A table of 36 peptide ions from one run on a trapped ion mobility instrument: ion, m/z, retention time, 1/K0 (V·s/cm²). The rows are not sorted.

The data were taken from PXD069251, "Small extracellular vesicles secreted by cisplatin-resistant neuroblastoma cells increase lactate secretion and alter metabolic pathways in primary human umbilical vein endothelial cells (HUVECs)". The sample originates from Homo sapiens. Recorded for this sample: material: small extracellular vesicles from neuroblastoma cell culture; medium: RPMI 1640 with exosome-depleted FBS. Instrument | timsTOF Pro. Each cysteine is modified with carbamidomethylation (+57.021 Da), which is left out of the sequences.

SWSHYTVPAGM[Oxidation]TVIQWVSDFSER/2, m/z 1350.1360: 52.7 min, 1/K0 1.327
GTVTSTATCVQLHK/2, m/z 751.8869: 15.4 min, 1/K0 1.048
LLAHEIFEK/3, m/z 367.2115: 22.6 min, 1/K0 0.750
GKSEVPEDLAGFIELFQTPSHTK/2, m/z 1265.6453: 50.6 min, 1/K0 1.285
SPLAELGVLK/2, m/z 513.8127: 37.4 min, 1/K0 0.838
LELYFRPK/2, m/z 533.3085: 26.2 min, 1/K0 0.870
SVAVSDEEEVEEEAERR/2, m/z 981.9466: 23.0 min, 1/K0 1.177
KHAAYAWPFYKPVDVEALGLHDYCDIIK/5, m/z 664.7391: 45.1 min, 1/K0 0.963
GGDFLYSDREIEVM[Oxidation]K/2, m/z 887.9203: 27.9 min, 1/K0 1.109
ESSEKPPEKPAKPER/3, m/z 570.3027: 8.0 min, 1/K0 0.846
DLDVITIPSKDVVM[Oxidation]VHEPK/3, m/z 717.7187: 35.0 min, 1/K0 0.965
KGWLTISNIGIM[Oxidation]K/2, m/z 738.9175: 35.3 min, 1/K0 1.026
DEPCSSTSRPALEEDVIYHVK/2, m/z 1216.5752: 28.3 min, 1/K0 1.216
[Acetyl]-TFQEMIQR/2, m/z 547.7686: 22.2 min, 1/K0 0.884
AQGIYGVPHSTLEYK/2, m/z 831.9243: 25.2 min, 1/K0 1.075
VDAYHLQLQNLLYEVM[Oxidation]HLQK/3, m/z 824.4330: 51.3 min, 1/K0 1.037
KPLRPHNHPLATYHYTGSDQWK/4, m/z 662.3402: 14.3 min, 1/K0 0.921
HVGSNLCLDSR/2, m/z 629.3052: 14.4 min, 1/K0 0.913
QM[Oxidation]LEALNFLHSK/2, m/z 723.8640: 33.0 min, 1/K0 1.026
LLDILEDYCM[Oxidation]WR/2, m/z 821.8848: 49.9 min, 1/K0 1.040
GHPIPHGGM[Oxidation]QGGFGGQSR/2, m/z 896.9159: 10.0 min, 1/K0 1.057
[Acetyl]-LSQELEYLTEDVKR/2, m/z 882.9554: 42.7 min, 1/K0 1.119
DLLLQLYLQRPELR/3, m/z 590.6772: 48.0 min, 1/K0 0.820
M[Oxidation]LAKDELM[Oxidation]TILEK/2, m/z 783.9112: 31.4 min, 1/K0 1.045
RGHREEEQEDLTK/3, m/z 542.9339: 8.9 min, 1/K0 0.804
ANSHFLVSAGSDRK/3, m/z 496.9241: 11.3 min, 1/K0 0.795
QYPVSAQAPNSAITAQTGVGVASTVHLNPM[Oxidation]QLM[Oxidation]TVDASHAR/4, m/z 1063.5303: 37.4 min, 1/K0 1.170
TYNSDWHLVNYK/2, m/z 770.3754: 26.3 min, 1/K0 1.012
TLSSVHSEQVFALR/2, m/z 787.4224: 27.2 min, 1/K0 1.044
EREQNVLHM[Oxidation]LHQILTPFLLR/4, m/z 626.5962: 48.7 min, 1/K0 0.935
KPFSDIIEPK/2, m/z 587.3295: 22.6 min, 1/K0 0.918
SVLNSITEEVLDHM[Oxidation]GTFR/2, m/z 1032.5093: 46.1 min, 1/K0 1.230
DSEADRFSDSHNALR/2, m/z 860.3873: 14.8 min, 1/K0 1.029
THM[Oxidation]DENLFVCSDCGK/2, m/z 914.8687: 19.8 min, 1/K0 1.080
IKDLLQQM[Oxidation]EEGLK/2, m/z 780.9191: 24.3 min, 1/K0 1.020
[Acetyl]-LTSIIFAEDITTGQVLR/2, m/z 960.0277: 57.1 min, 1/K0 1.121